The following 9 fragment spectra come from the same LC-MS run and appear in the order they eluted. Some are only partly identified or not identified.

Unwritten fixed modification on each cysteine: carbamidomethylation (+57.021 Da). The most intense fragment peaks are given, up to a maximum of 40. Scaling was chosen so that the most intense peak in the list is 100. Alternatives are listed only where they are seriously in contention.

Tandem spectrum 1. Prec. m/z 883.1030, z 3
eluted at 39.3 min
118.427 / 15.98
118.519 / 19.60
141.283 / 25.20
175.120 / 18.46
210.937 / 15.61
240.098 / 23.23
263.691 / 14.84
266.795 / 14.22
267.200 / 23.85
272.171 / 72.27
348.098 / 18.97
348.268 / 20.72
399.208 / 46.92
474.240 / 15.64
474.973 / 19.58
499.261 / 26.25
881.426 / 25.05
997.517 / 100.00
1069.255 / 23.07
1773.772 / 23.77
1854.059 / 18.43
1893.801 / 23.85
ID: RGGGAPQQQ(+0.98)QQQQQQPQQQMLPR via the M+1 peak
Certainty: 20%
Other candidates: RGGGAPQQ(+0.98)QQQQQQQPQQQMLPR via the M+1 peak - 15%; RGGGAPQ(+0.98)QQQQQQQQPQQQMLPR via the M+1 peak - 15%; another sequence or form - 50%
Observed mass: 2646.287 Da (M+1 peak)
Ions assigned, taking the likeliest candidate: y1+ = 175.12, y2+ = 272.17, y8+ = 997.52, y8++ = 499.26, b5+ = 399.21, b9+ = 881.43

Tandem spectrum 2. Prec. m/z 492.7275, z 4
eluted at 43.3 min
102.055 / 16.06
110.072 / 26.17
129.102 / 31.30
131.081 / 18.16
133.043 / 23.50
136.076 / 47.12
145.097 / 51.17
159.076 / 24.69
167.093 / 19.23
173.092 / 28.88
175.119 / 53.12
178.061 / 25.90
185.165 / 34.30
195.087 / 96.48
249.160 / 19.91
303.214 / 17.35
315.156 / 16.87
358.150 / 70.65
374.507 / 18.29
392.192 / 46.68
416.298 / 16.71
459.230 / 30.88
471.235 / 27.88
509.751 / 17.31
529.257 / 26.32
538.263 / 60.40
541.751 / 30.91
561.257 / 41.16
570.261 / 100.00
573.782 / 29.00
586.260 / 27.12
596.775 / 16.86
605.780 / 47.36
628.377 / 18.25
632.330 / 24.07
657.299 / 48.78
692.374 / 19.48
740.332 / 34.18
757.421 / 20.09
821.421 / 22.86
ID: GHYLN(+0.98)ATAGTCEEM(+15.99)LKR
Certainty: 98%
Molecular formula: C81H130N24O29S2 | Monoisotopic mass: 1966.8877 Da | Protein match: Ribulose bisphosphate carboxylase large chain (rbcL, P06292) | Protein positions: 237-253 | Taxon: Marchantia polymorpha | Observed mass: 1966.881 Da
Ions assigned: y1+ = 175.12, y2+ = 303.21, y3+ = 416.30, y5+ = 692.37, y6+ = 821.42, y8++ = 541.75, y9++ = 570.26, y10++ = 605.78, b2+ = 195.09, b3+ = 358.15, b4+ = 471.24, b5+ = 586.26, b6+ = 657.30, y5-CH4SO+ = 628.38, y6-CH4SO+ = 757.42, y8-CH4SO++ = 509.75, y9-CH4SO++ = 538.26, y9-H2O++ = 561.26, y10-CH4SO++ = 573.78, y10-H2O++ = 596.78, b7-H2O+ = 740.33, a2+ = 167.09, int GT-CO = 131.08, int AT-CO = 145.10, int GT = 159.08, int AT = 173.09, imm(E) = 102.06, imm(H) = 110.07, imm(C(cam)) = 133.04, imm(Y) = 136.08

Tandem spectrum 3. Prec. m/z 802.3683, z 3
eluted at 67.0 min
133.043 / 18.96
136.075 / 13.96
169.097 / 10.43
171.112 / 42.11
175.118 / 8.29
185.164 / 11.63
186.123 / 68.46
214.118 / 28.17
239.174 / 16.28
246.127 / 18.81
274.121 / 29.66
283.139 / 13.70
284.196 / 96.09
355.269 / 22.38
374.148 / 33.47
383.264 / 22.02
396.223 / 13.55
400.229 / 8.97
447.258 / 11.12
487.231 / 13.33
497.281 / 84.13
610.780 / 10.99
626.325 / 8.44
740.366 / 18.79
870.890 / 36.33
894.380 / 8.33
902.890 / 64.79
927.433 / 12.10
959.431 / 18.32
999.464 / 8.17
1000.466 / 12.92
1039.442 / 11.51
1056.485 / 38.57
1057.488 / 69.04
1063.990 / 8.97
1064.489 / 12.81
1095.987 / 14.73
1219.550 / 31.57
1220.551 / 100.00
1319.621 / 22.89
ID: NVCIIPTSAHGTNPASAAM(+15.99)CGMK via the M+1 peak
Certainty: 65%
Other candidates: NVCIIPTSAHGTNPASAAMCGM(+15.99)K via the M+1 peak - 25%
Localization is not certain.
Protein match: Glycine cleavage system P protein (AXG93_1062s1130, A0A176W5Y8) | Protein positions: 668-690 | Taxon: Marchantia polymorpha | Observed mass: 2404.083 Da (M+1 peak)
Ions assigned, taking the likeliest candidate: y10+ = 1039.44, y18++ = 902.89, y19++ = 959.43, y21++ = 1095.99, b2+ = 214.12, b3+ = 374.15, b4+ = 487.23, y18-CH4SO++ = 870.89, y18-NH3++ = 894.38, y19-CH4SO++ = 927.43, y21-CH4SO++ = 1063.99, a2+ = 186.12, int NPA = 283.14, imm(C(cam)) = 133.04, y21-CH4SO++ isotope = 1064.49

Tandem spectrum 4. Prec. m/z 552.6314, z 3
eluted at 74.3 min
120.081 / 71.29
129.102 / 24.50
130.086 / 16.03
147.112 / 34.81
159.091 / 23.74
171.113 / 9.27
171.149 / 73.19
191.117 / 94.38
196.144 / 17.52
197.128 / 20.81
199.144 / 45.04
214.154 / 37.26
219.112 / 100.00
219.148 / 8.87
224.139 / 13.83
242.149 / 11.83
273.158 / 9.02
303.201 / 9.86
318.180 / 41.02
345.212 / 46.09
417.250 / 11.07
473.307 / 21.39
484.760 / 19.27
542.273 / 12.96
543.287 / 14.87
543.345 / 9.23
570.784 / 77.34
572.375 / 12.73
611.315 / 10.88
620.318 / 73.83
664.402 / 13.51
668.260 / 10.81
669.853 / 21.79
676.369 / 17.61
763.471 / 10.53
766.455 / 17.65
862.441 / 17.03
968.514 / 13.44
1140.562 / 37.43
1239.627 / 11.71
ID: AFVVVGDSN(+0.98)GHVGLGVK
Certainty: 98%
Molecular formula: C74H118N20O23 | Monoisotopic mass: 1654.8679 Da | Observed mass: 1654.872 Da
Ions assigned: y1+ = 147.11, y3+ = 303.20, y5+ = 473.31, y6+ = 572.38, y8+ = 766.46, y10+ = 968.51, y10++ = 484.76, y11++ = 542.27, y12+ = 1140.56, y12++ = 570.78, y13+ = 1239.63, y13++ = 620.32, y14++ = 669.85, b2+ = 219.11, b3+ = 318.18, b4+ = 417.25, y1-H2O+ = 129.10, y1-NH3+ = 130.09, y13-H2O++ = 611.32, a2+ = 191.12, int GL = 171.11, int VV-CO = 171.15, int VV = 199.14, imm(F) = 120.08

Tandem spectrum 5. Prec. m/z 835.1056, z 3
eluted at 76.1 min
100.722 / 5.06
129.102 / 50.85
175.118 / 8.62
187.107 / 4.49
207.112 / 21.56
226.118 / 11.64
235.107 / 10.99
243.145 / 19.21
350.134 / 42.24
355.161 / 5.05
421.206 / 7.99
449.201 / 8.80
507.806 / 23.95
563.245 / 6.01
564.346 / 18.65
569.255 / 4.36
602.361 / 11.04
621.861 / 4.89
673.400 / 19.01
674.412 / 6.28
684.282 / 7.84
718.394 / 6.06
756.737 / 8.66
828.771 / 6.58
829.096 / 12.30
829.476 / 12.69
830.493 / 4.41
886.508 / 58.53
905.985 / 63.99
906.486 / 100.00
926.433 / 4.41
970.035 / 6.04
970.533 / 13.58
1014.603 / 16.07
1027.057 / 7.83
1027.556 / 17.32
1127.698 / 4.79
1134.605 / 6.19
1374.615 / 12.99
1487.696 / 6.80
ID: SFDVNKPGAEVDDIKGGVAGGSILR via the M+2 peak
Certainty: 99%
Molecular formula: C108H177N31O37 | Monoisotopic mass: 2500.2922 Da | Observed mass: 2502.295 Da (M+2 peak)
Ions assigned: y1+ = 175.12, y6+ = 602.36, y7+ = 673.40, y10+ = 886.51, y11+ = 1014.60, y11++ = 507.81, y12++ = 564.35, y13++ = 621.86, y19++ = 905.99, y20++ = 970.04, y21++ = 1027.06, b2+ = 235.11, b3+ = 350.13, b4+ = 449.20, b5+ = 563.25, b13+ = 1374.62, b14+ = 1487.70, a2+ = 207.11, a4+ = 421.21, int PGA = 226.12, int NK = 243.15, int PGAE = 355.16, int PGAEVD = 569.26, y19++ isotope = 906.49, y20++ isotope = 970.53, y21++ isotope = 1027.56

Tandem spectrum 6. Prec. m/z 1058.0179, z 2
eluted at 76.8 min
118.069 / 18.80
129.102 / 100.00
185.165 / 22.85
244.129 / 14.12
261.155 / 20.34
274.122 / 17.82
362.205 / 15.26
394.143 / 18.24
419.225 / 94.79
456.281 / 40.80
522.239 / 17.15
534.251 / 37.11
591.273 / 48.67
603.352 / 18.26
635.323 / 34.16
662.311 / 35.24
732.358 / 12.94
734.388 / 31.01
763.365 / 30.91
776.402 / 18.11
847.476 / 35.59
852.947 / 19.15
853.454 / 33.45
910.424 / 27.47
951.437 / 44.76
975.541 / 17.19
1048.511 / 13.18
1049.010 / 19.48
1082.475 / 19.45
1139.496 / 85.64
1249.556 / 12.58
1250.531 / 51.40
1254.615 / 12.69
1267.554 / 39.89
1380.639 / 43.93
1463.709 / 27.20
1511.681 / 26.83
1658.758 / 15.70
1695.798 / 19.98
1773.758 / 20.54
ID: VIKDFMIQGGDFTAGN(+0.98)GTGGK via the M+1 peak
Certainty: 90%
Molecular formula: C92H144N24O31S | Monoisotopic mass: 2113.0150 Da | Observed mass: 2114.021 Da (M+1 peak)
Ions assigned: y3+ = 261.16, y4+ = 362.21, y5+ = 419.23, y6+ = 534.25, y7+ = 591.27, y8+ = 662.31, y9+ = 763.37, y10+ = 910.42, y12+ = 1082.48, y13+ = 1139.50, y14+ = 1267.55, y15+ = 1380.64, y16+ = 1511.68, y17+ = 1658.76, y18+ = 1773.76, y19++ = 951.44, b4+ = 456.28, b5+ = 603.35, b6+ = 734.39, b7+ = 847.48, b8+ = 975.54, b16+ = 1695.80, y1-H2O+ = 129.10, y3-NH3+ = 244.13, y14-H2O+ = 1249.56, y14-NH3+ = 1250.53, a2+ = 185.17, precursor-H2O++ = 1048.51, precursor-NH3++ = 1049.01, int DFM = 394.14, int KDFM = 522.24

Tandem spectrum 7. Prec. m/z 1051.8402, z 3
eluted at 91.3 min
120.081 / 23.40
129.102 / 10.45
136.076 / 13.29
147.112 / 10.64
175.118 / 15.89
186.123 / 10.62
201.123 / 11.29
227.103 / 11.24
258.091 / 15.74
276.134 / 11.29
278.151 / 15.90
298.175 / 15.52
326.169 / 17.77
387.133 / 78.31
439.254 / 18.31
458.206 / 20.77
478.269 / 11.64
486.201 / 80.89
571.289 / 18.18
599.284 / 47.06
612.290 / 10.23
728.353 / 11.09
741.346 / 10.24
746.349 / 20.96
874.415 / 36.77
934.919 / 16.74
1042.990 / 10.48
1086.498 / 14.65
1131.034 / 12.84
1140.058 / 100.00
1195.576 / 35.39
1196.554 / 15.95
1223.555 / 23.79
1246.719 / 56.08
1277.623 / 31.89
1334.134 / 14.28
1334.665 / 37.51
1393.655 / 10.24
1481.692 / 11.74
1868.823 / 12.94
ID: CPEVLFQPSLIGMEASGIHETTYNSIMK via the M+1 peak
Certainty: 70%
Other candidates: CPEVLFQPSLIGM(+15.99)EAAGIHETTYNSIMK via the M+1 peak - 20%
The evidence is split between these peptides.
Observed mass: 3152.499 Da (M+1 peak)
Ions assigned, taking the likeliest candidate: y1+ = 147.11, y2+ = 278.15, y4+ = 478.27, y9+ = 1086.50, y10+ = 1223.56, y10++ = 612.29, y12+ = 1393.66, y17+ = 1868.82, y17++ = 934.92, y21++ = 1140.06, y23++ = 1277.62, b2+ = 258.09, b3+ = 387.13, b4+ = 486.20, b5+ = 599.28, b6+ = 746.35, b7+ = 874.42, y1-H2O+ = 129.10, y21-H2O++ = 1131.03, y22-NH3++ = 1195.58, b6-H2O+ = 728.35, a4+ = 458.21, a5+ = 571.29, int SL = 201.12, int PE = 227.10, int FQ = 276.13, int PSL = 298.18, int PEV = 326.17, int PEVL = 439.25, imm(F) = 120.08, imm(Y) = 136.08

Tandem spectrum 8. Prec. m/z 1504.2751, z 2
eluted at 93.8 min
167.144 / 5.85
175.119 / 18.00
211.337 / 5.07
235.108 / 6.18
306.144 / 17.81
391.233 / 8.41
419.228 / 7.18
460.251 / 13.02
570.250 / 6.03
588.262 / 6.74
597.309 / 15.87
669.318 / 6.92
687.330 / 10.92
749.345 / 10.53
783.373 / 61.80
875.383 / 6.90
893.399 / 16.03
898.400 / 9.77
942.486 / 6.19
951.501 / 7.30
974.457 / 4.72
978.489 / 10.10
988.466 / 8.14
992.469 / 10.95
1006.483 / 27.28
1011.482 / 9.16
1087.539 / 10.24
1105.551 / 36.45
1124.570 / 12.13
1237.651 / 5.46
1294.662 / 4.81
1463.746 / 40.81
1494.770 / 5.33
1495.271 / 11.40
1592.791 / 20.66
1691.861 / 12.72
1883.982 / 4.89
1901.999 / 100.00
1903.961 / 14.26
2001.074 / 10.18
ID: YAAISQDSGLVPIVEPEILLDGEHGIDR via the M+1 peak
Certainty: 99%
Molecular formula: C133H212N34O45 | Monoisotopic mass: 3005.5346 Da | Protein match: Fructose-bisphosphate aldolase (AXG93_4542s1060, A0A176W271) | Protein positions: 211-238 | Taxon: Marchantia polymorpha | Observed mass: 3006.536 Da (M+1 peak)
Ions assigned: y1+ = 175.12, y4+ = 460.25, y5+ = 597.31, y7+ = 783.37, y8+ = 898.40, y9+ = 1011.48, y10+ = 1124.57, y11+ = 1237.65, y13+ = 1463.75, y14+ = 1592.79, y15+ = 1691.86, y17+ = 1902.00, y17++ = 951.50, y18+ = 2001.07, y24++ = 1294.66, b2+ = 235.11, b3+ = 306.14, b4+ = 419.23, b7+ = 749.35, b9+ = 893.40, b10+ = 1006.48, b11+ = 1105.55, y17-H2O+ = 1883.98, y17-H2O++ = 942.49, b9-H2O+ = 875.38, b10-H2O+ = 988.47, b11-H2O+ = 1087.54, a4+ = 391.23, a10+ = 978.49, precursor-H2O++ = 1494.77, precursor-NH3++ = 1495.27

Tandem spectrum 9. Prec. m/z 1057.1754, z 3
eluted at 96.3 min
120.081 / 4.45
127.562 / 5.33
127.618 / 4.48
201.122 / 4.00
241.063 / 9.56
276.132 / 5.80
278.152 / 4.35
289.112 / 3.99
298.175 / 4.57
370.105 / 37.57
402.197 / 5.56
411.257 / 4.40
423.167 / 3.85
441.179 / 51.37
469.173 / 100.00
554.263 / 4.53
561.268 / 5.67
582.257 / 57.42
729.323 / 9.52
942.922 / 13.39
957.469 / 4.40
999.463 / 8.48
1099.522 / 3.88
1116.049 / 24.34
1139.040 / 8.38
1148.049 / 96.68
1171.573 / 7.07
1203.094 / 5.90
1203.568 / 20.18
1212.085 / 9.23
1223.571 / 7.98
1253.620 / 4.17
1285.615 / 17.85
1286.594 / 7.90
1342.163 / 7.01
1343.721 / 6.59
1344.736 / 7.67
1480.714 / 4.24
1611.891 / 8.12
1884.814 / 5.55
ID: CPEVLFQPSLIGM(+15.99)EASGIHETTYNSIMK via the M+1 peak
Certainty: 90%
Molecular formula: C138H218N34O45S3 | Monoisotopic mass: 3167.4977 Da | Observed mass: 3168.504 Da (M+1 peak)
Ions assigned: y2+ = 278.15, y8+ = 957.47, y10+ = 1223.57, y13+ = 1480.71, y17+ = 1884.81, y17++ = 942.92, y18++ = 999.46, y20++ = 1099.52, y21++ = 1148.05, y22++ = 1212.09, y23++ = 1285.62, y24++ = 1342.16, b10+ = 1171.57, y21-CH4SO++ = 1116.05, y21-H2O++ = 1139.04, y22-NH3++ = 1203.57, y23-CH4SO++ = 1253.62, int PSL = 298.18, int PSLI = 411.26, imm(F) = 120.08

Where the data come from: The origin of the sample is Marchantia polymorpha. Experimental condition: run type: fraction series; material: thallus with rhizoids; pooled conditions: Tak-1, Tak-2, Mpfer-1, Mpmri-1; extract: strong cation exchange fractionation; fraction: SCX fraction 8. The proteins were cleaved with trypsin. The instrument in this experiment was Q Exactive Plus; ions were fragmented by HCD.